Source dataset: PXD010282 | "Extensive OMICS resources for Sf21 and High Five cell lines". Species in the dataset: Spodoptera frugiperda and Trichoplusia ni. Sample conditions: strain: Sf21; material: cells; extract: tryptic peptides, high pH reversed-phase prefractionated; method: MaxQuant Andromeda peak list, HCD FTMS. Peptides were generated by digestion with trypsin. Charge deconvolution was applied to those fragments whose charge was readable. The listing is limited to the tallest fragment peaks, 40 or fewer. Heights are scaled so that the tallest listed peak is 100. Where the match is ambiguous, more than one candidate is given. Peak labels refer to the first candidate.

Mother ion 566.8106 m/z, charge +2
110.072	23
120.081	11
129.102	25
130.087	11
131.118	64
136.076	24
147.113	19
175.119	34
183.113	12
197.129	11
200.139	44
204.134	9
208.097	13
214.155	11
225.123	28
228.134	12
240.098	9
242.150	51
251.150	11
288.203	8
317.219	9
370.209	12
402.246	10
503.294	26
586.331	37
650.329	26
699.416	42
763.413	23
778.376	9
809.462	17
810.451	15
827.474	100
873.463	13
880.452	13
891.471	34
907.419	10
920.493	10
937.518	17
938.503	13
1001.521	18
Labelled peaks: 175.12 is y1, 288.20 is y2, 402.25 is y3, 503.29 is y4, 650.33 is y5, 763.41 is y6, 891.47 is y7, 242.15 is b2, 370.21 is b3, 586.33 is y5-CH4SO, 699.42 is y6-CH4SO, 827.47 is y7-CH4SO, 873.46 is y7-H2O, 1001.52 is y8-H2O, 225.12 is b2-NH3, 214.16 is a2
Best hit: LQQIM(+15.99)TNLR
Reliability: 0.99
Modified residues: oxidation on M5
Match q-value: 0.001